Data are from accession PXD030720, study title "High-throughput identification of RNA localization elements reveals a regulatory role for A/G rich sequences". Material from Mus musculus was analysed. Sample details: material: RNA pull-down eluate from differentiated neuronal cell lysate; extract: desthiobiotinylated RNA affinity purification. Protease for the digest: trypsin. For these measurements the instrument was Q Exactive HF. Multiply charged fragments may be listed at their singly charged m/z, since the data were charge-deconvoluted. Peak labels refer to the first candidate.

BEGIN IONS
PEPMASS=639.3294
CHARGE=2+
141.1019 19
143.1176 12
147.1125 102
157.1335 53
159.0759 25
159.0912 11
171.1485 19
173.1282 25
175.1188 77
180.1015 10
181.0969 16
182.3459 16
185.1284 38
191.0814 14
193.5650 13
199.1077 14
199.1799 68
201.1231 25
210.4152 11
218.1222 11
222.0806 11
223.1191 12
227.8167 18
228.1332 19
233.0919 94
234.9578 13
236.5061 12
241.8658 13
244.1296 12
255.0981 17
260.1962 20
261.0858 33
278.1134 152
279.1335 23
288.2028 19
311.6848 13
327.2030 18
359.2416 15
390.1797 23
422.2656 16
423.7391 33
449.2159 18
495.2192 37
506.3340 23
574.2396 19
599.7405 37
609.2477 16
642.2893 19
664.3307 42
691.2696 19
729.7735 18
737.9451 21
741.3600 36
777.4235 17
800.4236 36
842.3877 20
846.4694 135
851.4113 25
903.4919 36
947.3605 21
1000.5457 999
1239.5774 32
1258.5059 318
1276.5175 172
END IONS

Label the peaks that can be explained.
{"147.1125": "y1 +K", "260.1962": "y2 +L", "506.3340": "y4 +FV", "846.4694": "y7 +PQD", "423.7391": "y7(2+)", "903.4919": "y8 +G", "1000.5457": "y9 +P", "278.1134": "b2 +YN", "261.0858": "b2-NH3", "495.2192": "int PGPQD", "642.2893": "int PGPQDF"}

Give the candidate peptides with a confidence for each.
YNPGPQDFVLK
Confidence: 0.99
Not ruled out: none

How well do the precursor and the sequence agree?
Using the theoretical m/z of 639.3299, one obtains an error of -0.7 ppm.

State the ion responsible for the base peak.
It is y9 at m/z 1000.5457: the last 9 residues (PGPQDFVLK), charge 1+.

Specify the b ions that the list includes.
b2.